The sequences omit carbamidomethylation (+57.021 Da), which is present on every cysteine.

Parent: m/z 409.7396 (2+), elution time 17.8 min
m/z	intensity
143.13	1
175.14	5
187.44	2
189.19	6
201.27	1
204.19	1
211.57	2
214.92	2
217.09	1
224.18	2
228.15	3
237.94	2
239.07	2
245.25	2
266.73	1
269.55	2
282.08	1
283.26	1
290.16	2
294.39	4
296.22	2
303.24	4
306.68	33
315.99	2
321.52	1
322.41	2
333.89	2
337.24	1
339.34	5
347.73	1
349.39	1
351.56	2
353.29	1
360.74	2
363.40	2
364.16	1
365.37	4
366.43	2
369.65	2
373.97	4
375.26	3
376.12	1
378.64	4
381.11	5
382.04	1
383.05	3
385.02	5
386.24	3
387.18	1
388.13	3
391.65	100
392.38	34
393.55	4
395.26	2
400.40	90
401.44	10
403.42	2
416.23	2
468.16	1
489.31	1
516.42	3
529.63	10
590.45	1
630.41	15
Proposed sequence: TSTLIQR
Match probability: 0.98
Modifications: none | Calculated monoisotopic mass: 817.4658 Da | Precursor mass error: -1.4 ppm | Matched intensity: 33% | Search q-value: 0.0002 | Neutral mass: 817.465 Da | Order taken from the database: T1-S2
Annotated peaks: 175.14 [y1], 189.19 [b2], 290.16 [b3], 303.24 [y2], 375.26 [a4], 400.40 [precursor-H2O 2+], 516.42 [b5], 529.63 [y4], 630.41 [y5]

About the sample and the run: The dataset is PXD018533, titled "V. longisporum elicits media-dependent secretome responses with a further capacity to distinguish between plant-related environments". Source species: Verticillium longisporum. The study compares the secreted proteins (exoproteome) of the vascular plant pathogen Verticillium longisporum grown in different media, including non-plant media, pectin-rich simulated xylem medium and xylem sap extracted from Brassica napus. Pre-grown mycelium was shifted into each medium for four days, and supernatant proteins were analysed by gel-based label-free LC-MS/MS. Sample details: strain: Vl43; material: culture supernatant (exoproteome); medium: simulated xylem medium; time: 4 days in test medium after 4 days pre-culture. Digestion protease: trypsin. Instrument = LTQ Orbitrap Velos; fragmentation = CID. MS2 resolution: low (0.5 m/z tolerance).